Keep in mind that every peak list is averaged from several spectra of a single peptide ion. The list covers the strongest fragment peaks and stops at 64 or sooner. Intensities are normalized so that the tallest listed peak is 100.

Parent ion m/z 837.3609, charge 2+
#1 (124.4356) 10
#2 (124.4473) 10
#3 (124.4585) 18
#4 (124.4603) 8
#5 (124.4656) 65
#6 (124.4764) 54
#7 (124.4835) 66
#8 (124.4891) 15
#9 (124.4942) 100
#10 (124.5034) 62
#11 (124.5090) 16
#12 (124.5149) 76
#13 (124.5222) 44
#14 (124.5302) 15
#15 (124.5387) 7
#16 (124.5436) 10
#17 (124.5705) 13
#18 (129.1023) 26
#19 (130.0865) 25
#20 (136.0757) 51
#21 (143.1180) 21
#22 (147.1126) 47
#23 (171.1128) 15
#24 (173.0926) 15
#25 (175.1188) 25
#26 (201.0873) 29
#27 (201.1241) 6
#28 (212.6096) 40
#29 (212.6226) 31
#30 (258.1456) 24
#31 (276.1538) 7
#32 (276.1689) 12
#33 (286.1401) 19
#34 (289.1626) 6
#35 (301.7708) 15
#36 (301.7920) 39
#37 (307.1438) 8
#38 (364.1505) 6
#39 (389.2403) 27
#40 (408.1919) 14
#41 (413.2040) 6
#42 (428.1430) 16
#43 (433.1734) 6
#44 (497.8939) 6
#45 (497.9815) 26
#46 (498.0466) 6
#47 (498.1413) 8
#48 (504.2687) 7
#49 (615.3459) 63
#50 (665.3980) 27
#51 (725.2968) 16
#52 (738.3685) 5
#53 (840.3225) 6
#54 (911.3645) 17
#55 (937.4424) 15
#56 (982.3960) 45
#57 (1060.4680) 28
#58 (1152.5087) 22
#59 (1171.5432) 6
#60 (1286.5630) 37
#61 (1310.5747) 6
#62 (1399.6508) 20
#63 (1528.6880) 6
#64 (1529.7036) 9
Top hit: AEYSAGIAADMADTC(cam)K
Match probability: 0.99
Alternative assignments: nothing close
Elemental formula: C68H108N18O27S2
Explained intensity: 22%
Cleavages seen: 10 of 15
Protein: DNA replication and repair protein RecF (recF, P0A7H0)
Organism: Escherichia coli
Residues the ladder does not order: A1-E2, S4-A5, G6-I7, M11-D13
Annotated peaks: 147.1126: y(1)+ +K; 307.1438: y(2)+ +C(cam); 408.1919: y(3)+ +T; 725.2968: y(6)+ +MAD; 840.3225: y(7)+ +D; 911.3645: y(8)+ +A; 982.3960: y(9)+ +A; 1152.5087: y(11)+ +GI; 1310.5747: y(13)+ +SA; 201.0873: b(2)+ +AE; 364.1505: b(3)+ +Y; 129.1023: y(1)-H2O+; 130.0865: y(1)-NH3+; 433.1734: b(4)-H2O+; 173.0926: a(2)+; 136.0757: imm. Y

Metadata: The sample material stems from Escherichia coli. Spectra were acquired by HCD fragmentation.